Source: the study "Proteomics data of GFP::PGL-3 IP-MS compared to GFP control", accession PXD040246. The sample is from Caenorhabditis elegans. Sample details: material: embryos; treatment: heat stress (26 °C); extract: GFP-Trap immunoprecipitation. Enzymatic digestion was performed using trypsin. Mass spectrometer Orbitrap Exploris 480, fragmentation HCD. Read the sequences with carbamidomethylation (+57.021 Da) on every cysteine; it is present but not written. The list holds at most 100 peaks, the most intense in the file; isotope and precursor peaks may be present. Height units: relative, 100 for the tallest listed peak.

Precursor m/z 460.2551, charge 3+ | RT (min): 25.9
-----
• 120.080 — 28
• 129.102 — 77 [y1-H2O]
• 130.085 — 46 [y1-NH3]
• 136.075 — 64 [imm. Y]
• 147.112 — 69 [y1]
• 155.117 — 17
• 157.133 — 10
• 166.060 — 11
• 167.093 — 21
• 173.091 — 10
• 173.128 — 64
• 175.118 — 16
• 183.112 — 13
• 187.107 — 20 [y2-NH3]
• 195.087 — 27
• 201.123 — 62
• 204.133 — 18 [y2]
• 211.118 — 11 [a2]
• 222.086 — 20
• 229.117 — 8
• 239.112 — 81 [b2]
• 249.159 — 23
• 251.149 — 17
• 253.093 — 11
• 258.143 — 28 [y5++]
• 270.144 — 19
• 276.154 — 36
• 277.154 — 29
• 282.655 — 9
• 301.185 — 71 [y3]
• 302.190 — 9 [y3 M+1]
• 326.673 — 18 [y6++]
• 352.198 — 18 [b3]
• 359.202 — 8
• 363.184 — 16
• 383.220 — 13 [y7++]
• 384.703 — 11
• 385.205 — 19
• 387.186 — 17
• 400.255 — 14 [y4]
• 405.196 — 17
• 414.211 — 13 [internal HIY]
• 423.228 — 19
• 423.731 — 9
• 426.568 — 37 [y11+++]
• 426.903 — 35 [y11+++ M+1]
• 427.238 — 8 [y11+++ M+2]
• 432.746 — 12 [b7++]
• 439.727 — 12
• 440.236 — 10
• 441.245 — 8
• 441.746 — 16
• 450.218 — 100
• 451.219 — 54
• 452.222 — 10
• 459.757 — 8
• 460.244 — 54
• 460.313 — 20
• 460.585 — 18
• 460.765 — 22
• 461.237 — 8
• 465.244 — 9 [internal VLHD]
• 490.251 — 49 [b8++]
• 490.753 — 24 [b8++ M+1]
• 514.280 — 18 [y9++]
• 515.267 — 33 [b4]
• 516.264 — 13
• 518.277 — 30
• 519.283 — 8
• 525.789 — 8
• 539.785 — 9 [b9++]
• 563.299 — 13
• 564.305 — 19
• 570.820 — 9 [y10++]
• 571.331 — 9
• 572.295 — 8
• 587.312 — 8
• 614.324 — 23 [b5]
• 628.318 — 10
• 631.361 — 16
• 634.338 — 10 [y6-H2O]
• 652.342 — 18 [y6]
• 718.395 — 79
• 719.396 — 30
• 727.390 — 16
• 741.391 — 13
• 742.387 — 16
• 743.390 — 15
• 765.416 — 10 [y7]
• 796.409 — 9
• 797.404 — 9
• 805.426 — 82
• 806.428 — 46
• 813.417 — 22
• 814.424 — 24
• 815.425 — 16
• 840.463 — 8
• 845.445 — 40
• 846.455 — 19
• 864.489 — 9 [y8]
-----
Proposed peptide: THIYVLHDVPGK
Confidence: 99%
Mods: none | Mass error: +2.2 ppm | Backbone bonds with an ion: 11 of 11 | Organism: Caenorhabditis elegans | Precursor neutral mass: 1377.743 Da